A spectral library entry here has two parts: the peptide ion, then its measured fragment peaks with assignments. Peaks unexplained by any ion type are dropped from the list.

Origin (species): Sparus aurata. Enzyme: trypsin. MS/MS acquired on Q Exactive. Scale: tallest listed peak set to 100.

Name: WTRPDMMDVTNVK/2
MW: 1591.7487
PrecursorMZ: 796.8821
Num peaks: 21
129.1019 100 y1-H2O
130.0859 44 y1-NH3
147.1122 97 y1
159.0907 19 imm. W
246.1794 27 y2
343.1964 18 y3-NH3
360.2223 23 y3
444.2354 22 b3
461.2697 17 y4
517.2152 21 b8(2+)
560.3374 24 y5
617.2689 18 b10(2+)
656.3124 33 b5
788.3670 22 p-NH3(2+)
937.4432 18 y8
1033.4185 91 b8
1132.4856 32 b9
1233.5334 28 b10
1347.5750 52 b11
1418.6449 17 a12
1446.6394 16 b12
Estimated confidence: high, 99%